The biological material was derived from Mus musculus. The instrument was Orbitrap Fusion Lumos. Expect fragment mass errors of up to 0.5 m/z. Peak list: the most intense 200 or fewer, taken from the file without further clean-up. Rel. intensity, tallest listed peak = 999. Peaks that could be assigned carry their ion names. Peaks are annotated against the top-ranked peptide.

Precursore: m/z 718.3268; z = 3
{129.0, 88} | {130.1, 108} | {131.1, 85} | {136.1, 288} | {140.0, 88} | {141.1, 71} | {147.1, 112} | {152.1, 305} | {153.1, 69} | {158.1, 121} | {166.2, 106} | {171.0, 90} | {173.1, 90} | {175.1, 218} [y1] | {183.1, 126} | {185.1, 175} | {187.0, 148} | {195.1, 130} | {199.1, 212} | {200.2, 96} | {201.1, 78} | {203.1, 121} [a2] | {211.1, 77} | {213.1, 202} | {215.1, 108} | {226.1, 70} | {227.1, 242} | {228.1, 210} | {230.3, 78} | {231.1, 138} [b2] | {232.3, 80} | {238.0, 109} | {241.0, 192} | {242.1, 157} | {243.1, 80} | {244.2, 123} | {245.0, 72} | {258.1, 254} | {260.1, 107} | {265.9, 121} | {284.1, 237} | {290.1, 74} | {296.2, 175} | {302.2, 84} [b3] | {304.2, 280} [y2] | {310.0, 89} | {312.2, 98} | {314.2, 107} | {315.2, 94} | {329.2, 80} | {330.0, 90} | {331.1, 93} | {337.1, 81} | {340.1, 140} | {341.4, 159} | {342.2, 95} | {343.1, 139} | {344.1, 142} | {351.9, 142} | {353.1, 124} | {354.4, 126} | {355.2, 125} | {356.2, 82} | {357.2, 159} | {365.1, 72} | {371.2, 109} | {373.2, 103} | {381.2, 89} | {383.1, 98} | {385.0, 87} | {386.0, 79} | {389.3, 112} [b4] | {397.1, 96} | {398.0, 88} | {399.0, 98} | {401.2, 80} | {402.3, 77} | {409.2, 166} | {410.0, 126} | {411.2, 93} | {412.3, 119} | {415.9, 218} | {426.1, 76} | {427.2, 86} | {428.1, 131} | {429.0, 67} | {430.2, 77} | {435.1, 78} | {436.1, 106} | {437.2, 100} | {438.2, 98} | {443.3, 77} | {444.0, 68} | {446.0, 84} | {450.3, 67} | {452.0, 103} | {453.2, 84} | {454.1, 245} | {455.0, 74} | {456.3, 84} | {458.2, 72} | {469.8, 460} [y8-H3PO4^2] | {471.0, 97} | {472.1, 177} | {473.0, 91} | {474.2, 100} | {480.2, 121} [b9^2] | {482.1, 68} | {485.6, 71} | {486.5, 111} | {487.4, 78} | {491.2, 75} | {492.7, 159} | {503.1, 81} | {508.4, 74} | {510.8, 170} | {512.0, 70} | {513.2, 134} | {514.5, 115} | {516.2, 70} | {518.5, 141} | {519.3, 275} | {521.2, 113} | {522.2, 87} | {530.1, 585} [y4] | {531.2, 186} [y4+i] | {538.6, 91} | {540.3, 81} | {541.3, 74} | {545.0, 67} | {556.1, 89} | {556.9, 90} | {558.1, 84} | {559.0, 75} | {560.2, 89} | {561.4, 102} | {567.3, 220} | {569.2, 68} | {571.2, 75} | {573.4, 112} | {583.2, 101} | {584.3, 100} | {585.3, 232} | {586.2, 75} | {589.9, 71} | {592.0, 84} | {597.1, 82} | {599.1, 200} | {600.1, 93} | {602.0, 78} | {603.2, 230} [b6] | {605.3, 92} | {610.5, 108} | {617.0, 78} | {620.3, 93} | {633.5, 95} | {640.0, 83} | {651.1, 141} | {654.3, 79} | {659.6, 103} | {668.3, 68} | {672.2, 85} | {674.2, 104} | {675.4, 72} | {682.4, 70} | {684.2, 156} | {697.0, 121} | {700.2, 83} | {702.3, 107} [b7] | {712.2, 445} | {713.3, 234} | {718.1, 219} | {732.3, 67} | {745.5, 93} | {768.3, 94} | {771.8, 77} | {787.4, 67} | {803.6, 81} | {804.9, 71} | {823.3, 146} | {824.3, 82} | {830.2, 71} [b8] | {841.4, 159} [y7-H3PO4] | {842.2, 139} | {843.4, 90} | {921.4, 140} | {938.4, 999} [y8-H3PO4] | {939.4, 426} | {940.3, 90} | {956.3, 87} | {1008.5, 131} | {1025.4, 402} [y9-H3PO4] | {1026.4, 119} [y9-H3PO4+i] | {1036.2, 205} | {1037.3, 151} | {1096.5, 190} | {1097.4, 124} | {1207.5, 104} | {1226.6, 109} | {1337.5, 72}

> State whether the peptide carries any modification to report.
Yes; phosphorylation on S15.

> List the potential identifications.
ETASTLVQEASPELS(ph)PEER
Estimated confidence: confident

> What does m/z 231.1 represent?
Ion b2 is the peak at m/z 231.1: the first 2 residues (ET), charge 1+.